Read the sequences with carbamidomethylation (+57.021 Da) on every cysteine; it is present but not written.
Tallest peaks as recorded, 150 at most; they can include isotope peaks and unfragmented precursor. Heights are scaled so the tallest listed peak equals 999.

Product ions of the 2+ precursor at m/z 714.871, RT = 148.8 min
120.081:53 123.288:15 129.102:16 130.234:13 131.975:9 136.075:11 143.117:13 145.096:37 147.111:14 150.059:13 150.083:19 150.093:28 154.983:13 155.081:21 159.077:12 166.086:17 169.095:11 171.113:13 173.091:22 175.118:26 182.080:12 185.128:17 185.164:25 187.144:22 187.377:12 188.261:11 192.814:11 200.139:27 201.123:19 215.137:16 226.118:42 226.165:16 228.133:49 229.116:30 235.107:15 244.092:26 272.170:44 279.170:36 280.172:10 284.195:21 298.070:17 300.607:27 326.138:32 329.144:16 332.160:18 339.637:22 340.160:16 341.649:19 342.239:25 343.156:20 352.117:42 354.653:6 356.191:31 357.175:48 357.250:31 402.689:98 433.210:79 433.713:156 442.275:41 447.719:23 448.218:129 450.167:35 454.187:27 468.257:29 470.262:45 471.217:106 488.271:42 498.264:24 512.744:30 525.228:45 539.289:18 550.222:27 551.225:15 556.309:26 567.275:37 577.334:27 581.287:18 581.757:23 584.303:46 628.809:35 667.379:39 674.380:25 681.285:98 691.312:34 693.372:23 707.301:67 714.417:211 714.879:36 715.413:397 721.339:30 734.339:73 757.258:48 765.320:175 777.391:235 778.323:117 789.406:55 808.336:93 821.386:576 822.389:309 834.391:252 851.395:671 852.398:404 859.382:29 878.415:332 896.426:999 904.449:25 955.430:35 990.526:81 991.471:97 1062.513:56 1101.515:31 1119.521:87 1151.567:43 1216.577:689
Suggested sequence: VLPGASDDDVTAIR
P(correct): 0.99
Could also be: none
Modified residues: none | Formula: C60H101N17O23 | Bond coverage: 7 of 13 | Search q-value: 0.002 | Specificity: one end was not made by the enzyme
Peaks accounted for:
1216.577 → y12
991.471 → y9
1119.521 → y11
1062.513 → y10
789.406 → y7
442.275 → y4-H2O
1101.515 → y11-H2O
175.118 → y1
674.380 → y6
185.164 → a2

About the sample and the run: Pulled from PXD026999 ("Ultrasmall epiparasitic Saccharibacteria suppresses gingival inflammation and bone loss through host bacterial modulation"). Taxonomy: Schaalia odontolytica. Cells grown 24 h in BHI; SDS boiling, freeze-thaw and washes to purify cell walls; mutanolysin release of cell wall proteins; FASP trypsin digestion; C18 cleanup; nanoLC-MS/MS on Orbitrap Fusion. Conditions of this sample: material: cell wall; medium: brain heart infusion (BHI) broth; time: 24 h growth; extract: mutanolysin-released cell wall proteins. Cleaved with trypsin. Instrument for these spectra: Orbitrap Fusion.